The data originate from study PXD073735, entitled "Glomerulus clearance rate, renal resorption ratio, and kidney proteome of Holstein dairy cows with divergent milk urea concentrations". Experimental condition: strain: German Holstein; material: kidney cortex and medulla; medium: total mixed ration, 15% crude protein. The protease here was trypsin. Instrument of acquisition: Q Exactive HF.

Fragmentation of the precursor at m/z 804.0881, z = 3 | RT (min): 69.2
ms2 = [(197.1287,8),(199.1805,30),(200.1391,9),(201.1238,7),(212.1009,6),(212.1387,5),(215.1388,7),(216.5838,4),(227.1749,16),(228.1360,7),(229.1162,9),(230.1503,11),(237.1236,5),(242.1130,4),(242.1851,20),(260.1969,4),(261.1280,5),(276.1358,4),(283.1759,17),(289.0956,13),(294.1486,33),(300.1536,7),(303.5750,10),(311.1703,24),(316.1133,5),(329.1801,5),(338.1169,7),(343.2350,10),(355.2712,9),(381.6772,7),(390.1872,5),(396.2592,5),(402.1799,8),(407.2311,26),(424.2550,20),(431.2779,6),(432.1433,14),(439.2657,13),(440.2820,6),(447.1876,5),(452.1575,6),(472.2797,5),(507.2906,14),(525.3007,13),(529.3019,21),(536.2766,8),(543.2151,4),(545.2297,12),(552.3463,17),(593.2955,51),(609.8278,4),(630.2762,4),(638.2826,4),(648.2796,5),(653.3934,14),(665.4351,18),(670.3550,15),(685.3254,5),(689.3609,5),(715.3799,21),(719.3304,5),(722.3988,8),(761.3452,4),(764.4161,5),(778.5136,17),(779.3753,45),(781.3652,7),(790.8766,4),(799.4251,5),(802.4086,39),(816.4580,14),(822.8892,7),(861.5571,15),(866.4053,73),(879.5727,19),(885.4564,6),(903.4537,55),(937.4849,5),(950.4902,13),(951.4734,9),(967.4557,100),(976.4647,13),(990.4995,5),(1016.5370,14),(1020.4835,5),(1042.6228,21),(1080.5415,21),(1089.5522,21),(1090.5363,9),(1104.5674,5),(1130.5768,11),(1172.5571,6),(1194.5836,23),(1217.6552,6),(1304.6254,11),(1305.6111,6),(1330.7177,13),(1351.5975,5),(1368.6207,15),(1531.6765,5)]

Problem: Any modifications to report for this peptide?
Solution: Yes. Modification entry: propionamide on C11 and oxidation on M20.

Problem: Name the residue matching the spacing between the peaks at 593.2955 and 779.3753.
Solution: The difference is 186.0798, which corresponds to tryptophan (W), residue mass 186.0793.

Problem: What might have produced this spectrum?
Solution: LLKPGGVLTYC(pam)NLTSWGELM(ox)K (secure)

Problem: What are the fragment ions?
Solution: internal LT-H2O = 197.13, a(2) = 199.18, internal NL-CO = 200.14, internal PGG = 212.10, internal LT = 215.14, b(2) = 227.17, internal NL = 228.14, y(2)-CH4SO = 230.15, internal LK = 242.19, internal LM(ox) = 261.13, y(2)-H2O = 276.14, internal KPG = 283.18, internal C(pam)N = 289.10, y(2) = 294.15, internal GEL = 300.15, internal PGGV = 311.17, internal NLT = 329.18, internal YC(pam) = 338.12, y(3)-CH4SO = 343.24, b(3) = 355.27, y(6)-NH3²⁺ = 381.68, y(6)²⁺ = 390.19, internal LKPG = 396.26, internal C(pam)NL = 402.18, y(3) = 407.23, internal PGGVL = 424.26, b(9)-H2O²⁺ = 431.28, b(9)²⁺ = 440.28, internal GELM(ox) = 447.19, internal YC(pam)N = 452.16, y(4)-CH4SO = 472.28, internal PGGVLT = 525.30, y(4) = 536.28, y(5) = 593.30, b(7) = 665.44, y(6)-CH4SO = 715.38, b(13)²⁺ = 722.40, b(14)-NH3²⁺ = 764.42, b(8) = 778.51, y(6) = 779.38, y(7)-CH4SO = 802.41, b(15)²⁺ = 816.46, b(9)-H2O = 861.56, y(7) = 866.41, b(9) = 879.57, y(8)-CH4SO = 903.45, y(16)²⁺ = 951.47, y(8) = 967.46, y(9)-CH4SO = 1016.54, b(10) = 1042.62, y(9) = 1080.54, y(10)-CH4SO = 1130.58, y(10) = 1194.58, y(11)-CH4SO = 1304.63, b(12) = 1330.72, y(11)-NH3 = 1351.60, y(11) = 1368.62, y(12) = 1531.68

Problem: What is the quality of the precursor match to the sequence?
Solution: By calculation the m/z is 804.0885, which means an error of -0.5 ppm.

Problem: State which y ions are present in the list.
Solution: y2, y3, y4, y5, y6, y7, y8, y9, y10, y11, y12 and y16.

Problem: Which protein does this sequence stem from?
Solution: Guanidinoacetate N-methyltransferase (GAMT, Q2TBQ3), residues 159 to 179.

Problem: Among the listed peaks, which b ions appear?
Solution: b2, b3, b7, b8, b9, b10, b12, b13 and b15.